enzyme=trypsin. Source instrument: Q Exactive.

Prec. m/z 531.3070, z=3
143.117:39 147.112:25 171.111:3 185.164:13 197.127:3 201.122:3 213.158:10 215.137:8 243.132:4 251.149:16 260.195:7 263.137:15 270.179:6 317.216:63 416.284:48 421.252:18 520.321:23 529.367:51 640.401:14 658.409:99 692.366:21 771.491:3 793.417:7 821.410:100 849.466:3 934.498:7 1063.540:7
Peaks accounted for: 147.112 (y1); 260.195 (y2); 317.216 (y3); 416.284 (y4); 529.367 (y5); 658.409 (y6); 771.491 (y7); 171.111 (b2); 421.252 (b4); 520.321 (b5); 692.366 (b7); 821.410 (b8); 934.498 (b9); 1063.540 (b10); 640.401 (y6-H2O); 143.117 (a2); 793.417 (a8); 185.164 (int IV-CO); 213.158 (int IV); 215.137 (int EI-CO); 243.132 (int EI); 251.149 (int IH); 270.179 (int IVG)
Plausible peptides:
- GIIHVGDEIEIVGLK [0.99]
Modified residues: none | Chemical formula: C72H122N18O22 | Monoisotopic mass: 1590.8981 Da | Matched intensity: 96% | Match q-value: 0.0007 | Measured neutral mass: 1590.899 Da | Residues whose order the peaks leave open: G1-I2, I3-H4, G6-D7